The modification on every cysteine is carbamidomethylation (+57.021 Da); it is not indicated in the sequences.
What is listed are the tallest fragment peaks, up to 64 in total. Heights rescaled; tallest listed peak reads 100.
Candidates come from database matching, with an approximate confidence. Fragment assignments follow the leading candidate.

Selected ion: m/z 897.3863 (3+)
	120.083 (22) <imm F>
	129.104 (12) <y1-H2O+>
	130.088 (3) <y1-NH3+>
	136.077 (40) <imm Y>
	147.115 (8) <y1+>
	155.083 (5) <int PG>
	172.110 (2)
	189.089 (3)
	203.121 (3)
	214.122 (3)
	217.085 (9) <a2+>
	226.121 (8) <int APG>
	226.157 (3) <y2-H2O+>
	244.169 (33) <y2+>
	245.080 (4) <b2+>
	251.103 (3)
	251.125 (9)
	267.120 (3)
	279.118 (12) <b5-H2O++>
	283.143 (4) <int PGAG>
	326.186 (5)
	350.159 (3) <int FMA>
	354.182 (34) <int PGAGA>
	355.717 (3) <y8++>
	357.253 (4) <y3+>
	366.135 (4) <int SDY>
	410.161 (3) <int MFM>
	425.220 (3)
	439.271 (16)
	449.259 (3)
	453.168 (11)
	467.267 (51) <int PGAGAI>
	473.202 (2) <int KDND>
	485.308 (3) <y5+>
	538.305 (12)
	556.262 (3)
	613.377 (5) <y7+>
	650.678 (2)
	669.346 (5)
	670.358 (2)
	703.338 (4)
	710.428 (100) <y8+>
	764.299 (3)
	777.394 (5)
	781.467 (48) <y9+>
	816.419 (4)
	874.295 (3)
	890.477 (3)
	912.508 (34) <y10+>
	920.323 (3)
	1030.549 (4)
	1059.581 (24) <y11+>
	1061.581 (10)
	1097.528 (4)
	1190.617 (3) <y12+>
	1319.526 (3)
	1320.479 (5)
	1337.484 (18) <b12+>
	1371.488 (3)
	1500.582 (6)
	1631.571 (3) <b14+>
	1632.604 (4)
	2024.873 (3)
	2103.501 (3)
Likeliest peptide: EDDSKDNDSESDYMFMAPGAGAIPK
Confidence in the match: 0.99
Modifications: none | Theoretical neutral mass: 2689.1160 Da | Error: +7.8 ppm | Intensity explained: 76% | Protein match: Insulin receptor substrate 4 (IRS4, O14654) | Position in protein: 767-791 | Order not fixed by the main ion series: E1-D2, D3-D12, G19-A20, G21-A22

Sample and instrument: The sample is from Homo sapiens. The peptides come from proteins digested with trypsin. Fragmented using HCD.